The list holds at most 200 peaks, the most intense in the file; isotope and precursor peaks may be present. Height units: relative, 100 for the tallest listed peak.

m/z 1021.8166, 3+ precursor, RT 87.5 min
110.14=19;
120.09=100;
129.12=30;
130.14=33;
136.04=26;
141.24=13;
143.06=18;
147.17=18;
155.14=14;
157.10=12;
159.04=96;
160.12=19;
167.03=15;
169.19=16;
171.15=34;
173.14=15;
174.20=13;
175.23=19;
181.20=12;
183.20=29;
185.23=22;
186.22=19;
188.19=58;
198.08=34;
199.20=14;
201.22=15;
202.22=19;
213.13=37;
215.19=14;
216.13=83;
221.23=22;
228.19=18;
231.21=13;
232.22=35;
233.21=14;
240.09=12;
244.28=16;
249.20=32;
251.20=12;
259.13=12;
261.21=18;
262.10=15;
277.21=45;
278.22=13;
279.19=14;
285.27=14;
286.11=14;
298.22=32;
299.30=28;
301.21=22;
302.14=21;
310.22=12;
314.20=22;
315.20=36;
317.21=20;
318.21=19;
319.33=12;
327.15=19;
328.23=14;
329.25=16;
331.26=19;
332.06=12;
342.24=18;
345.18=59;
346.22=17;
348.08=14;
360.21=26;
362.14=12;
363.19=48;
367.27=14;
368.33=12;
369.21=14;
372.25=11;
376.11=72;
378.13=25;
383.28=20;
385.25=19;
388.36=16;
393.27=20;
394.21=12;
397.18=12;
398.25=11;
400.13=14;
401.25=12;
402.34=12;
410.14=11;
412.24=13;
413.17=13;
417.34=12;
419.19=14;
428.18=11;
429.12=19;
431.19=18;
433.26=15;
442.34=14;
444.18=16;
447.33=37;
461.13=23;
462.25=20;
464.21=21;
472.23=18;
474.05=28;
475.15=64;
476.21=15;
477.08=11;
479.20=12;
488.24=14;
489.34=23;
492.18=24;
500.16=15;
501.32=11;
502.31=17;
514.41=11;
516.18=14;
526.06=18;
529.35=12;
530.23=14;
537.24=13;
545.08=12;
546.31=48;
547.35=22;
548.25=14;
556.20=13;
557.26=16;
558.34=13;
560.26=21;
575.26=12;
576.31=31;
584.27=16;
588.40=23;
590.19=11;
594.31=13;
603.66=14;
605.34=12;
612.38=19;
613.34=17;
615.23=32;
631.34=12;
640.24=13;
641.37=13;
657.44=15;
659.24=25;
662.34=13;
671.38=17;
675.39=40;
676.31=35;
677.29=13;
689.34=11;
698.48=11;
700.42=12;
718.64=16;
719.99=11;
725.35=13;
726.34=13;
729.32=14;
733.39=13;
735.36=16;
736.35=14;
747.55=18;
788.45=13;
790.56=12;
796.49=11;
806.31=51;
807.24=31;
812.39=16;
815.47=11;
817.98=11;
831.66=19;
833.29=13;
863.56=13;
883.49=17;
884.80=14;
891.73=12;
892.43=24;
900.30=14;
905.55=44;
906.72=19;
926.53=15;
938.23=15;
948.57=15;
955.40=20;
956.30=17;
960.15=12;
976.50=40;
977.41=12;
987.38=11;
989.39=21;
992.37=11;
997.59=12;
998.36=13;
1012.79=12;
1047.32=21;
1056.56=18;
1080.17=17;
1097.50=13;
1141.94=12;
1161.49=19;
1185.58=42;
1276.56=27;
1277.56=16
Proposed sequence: NTFETTPDYVLSAYK(cam)DNAAVMEGSAVGR (65%) / none of these (35%)
Precursor neutral mass: 3062.428 Da
Fragment annotation: 120.09 -> imm F; 136.04 -> imm Y; 175.23 -> y1+; 188.19 -> a2+; 198.08 -> b2-H2O+; 216.13 -> b2+; 232.22 -> y2+; 331.26 -> y3+; 345.18 -> b3-H2O+; 363.19 -> b3+; 402.34 -> y4+; 489.34 -> y5+; 492.18 -> b4+; 546.31 -> y6+; 547.35 -> y6+ isotope; 575.26 -> b5-H2O+; 576.31 -> b5-NH3+; 675.39 -> y7+; 806.31 -> y8+; 807.24 -> y8+ isotope; 905.55 -> y9+; 906.72 -> y9+ isotope; 948.57 -> y18++; 976.50 -> y10+; 977.41 -> y10+ isotope; 1185.58 -> y22++; 1276.56 -> y13+; 1277.56 -> y13+ isotope

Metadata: Sample details: organism: Salmonella enterica serovar Typhimurium; material: cells; medium: M9CA medium with glucose. Proteolysis was carried out with trypsin. Source instrument: Orbitrap Fusion Lumos. The fragment scans are low resolution (about ±0.5 m/z).